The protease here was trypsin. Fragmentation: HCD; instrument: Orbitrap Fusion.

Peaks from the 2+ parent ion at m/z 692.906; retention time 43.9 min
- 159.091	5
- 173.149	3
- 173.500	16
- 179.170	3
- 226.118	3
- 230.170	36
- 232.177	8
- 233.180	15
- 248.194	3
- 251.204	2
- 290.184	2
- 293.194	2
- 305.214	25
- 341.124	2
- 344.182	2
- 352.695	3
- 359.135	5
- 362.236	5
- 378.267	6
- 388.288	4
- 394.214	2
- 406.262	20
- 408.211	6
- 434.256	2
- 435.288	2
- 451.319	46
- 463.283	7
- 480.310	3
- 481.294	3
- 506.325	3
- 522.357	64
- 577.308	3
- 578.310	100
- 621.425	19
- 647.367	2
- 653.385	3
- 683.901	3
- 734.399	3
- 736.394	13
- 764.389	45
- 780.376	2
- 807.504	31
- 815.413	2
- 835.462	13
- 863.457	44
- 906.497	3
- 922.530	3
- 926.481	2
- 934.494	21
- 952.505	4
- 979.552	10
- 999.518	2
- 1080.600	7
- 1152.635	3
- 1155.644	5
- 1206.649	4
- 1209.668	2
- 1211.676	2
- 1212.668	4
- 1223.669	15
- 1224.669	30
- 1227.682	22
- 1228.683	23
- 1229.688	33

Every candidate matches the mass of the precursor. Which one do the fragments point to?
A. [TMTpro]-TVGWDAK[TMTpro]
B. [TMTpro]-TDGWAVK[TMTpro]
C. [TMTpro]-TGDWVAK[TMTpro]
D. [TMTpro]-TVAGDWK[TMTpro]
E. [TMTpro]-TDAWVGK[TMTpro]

C

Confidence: 99%
Marked peaks:
578.310,b3
522.357,y2
451.319,y1
764.389,b4
863.457,b5
807.504,y4
305.214,tag ion
934.494,b6
406.262,b1
621.425,y3
736.394,a4
835.462,a5
979.552,y6
463.283,b2
378.267,a1
159.091,imm. W
359.135,int GDW
683.901,p-H2O(2+)
922.530,y5
906.497,a6
435.288,a2